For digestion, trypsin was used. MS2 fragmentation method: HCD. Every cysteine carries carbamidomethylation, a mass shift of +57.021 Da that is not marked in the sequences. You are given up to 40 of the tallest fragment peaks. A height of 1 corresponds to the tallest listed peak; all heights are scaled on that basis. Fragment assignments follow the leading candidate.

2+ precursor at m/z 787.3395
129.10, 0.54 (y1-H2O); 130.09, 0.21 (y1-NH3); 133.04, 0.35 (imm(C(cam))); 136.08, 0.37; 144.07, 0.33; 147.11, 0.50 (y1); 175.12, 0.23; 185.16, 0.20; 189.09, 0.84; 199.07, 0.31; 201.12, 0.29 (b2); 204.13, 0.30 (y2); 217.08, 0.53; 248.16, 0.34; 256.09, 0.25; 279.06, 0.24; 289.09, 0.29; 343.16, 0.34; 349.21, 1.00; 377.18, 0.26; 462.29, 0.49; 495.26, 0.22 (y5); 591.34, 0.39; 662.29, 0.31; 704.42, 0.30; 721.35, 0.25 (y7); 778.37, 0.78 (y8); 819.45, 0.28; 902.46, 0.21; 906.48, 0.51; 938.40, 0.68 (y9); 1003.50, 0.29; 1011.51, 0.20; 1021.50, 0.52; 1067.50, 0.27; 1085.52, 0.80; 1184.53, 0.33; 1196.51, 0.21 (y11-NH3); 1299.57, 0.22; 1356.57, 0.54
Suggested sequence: LSCQFCGPESGFGK
Confidence: 99%
Mass error: -3.6 ppm
Matched intensity: 28%
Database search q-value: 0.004
Observed mass: 1572.664 Da
Order not fixed by the main ion series: L1-S2, C3-F5, P8-E9, S10-F12